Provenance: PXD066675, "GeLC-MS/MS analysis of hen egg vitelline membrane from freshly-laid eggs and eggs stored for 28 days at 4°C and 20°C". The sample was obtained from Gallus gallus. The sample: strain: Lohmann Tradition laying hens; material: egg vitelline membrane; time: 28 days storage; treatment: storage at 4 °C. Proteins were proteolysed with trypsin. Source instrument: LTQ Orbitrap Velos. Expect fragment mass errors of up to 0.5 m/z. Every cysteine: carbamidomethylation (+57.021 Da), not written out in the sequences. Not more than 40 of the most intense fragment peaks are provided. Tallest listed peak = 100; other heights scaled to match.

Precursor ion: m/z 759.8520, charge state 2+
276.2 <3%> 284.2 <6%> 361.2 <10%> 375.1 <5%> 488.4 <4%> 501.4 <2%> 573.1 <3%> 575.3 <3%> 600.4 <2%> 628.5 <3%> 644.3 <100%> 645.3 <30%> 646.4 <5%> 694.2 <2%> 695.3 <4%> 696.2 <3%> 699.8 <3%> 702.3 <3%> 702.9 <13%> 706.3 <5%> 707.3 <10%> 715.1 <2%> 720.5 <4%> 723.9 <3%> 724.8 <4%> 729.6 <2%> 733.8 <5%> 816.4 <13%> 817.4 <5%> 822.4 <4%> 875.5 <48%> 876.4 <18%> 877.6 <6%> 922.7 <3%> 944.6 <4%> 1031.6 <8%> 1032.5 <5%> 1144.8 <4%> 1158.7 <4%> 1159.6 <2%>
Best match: DCVLSKGDPGEWR
Est. probability: 99%
Mods: only the fixed ones
Theoretical neutral mass: 1517.6933 Da
Error: -2.5 ppm
Intensity explained: 73%
Backbone bonds with an ion: 7 of 12
Stretches of unproven order: D1-C2, G7-D8, P9-E11, W12-R13
Peak assignments:
mz,ion
361.2,y2
644.3,y5
816.4,y7
1031.6,y9
1144.8,y10
573.1,y10(2+)
276.2,b2
375.1,b3
488.4,b4
575.3,b5
875.5,b8
1158.7,b11
645.3,y5 isotope
817.4,y7 isotope
876.4,b8 isotope
1032.5,y9 isotope
1159.6,b11 isotope